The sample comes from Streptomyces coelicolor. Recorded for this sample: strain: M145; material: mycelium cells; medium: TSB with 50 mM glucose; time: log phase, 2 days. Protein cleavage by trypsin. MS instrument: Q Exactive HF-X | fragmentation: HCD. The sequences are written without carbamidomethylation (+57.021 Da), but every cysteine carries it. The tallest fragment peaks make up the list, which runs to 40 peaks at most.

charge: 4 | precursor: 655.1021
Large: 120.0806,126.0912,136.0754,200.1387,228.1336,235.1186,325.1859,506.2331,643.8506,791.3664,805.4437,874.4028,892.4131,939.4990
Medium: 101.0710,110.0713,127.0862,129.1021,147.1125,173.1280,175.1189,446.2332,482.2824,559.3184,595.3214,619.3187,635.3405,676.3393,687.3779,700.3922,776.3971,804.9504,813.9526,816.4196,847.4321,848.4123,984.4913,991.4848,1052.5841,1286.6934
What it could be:
* RGEYLGDTVQVIPHITNEIK[Acetyl]HR | very strong
Modified residues: acetylation on K20; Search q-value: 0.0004; From protein: CTP synthase (pyrG, Q9S224); Location: 110-131; Species: Streptomyces coelicolor; Observed mass: 2616.379 Da; Order taken from the database: R1-Y4, Q10-V11, T16-I19, K20-H21
What each peak is: 101.0710 Q immonium; 110.0713 H immonium; 126.0912 K(ac)-NH3 immonium; 136.0754 Y immonium; 175.1189 y1; 200.1387 int. VQ-CO; 228.1336 int. VQ; 235.1186 int. PH; 482.2824 y3; 506.2331 b4; 595.3214 y9^2+; 619.3187 b5; 635.3405 y10-NH3^2+; 643.8506 y10^2+; 676.3393 b6; 700.3922 y11^2+; 791.3664 b7; 804.9504 y13-H2O^2+; 805.4437 y13-NH3^2+; 813.9526 y13^2+; 874.4028 b8-H2O; 892.4131 b8; 939.4990 y7; 991.4848 b9; 1052.5841 y8; 1286.6934 y10